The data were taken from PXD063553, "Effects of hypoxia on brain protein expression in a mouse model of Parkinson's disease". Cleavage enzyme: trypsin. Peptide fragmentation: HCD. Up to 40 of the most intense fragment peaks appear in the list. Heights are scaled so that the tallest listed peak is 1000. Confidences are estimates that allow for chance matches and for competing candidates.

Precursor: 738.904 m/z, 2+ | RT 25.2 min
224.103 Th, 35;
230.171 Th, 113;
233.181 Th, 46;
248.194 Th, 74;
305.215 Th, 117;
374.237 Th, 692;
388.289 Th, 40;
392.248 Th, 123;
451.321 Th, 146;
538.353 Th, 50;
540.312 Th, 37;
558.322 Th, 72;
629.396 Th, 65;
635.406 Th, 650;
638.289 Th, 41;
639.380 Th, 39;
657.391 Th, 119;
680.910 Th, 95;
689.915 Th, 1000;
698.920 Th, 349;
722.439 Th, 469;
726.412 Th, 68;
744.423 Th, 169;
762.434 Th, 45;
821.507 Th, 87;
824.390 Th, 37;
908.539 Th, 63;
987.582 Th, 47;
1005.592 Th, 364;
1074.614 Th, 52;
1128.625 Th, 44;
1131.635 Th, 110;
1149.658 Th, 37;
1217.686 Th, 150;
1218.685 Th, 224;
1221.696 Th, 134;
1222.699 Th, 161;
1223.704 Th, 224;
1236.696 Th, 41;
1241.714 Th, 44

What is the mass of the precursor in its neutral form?
Taking the proton mass 1.00728 off the m/z and then multiplying by 2 gives 1475.793 Da.

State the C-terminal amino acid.
That is lysine (K).

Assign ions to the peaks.
- cleaved tag, 305.215
- y1, 451.321
- y2, 538.353
- b3-98, 558.322
- y3, 635.406
- b3-18, 638.289
- b4-98, 657.391
- parent-98^2, 689.915
- y4, 722.439
- b5-98, 744.423
- y5, 821.507
- b5-18, 824.390
- y6, 908.539
- y7-18, 987.582
- y7, 1005.592

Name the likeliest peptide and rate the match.
[+304.2071]-S[+79.9663]PSVSPSK[+304.2071]
Confidence: 0.99
Next best: -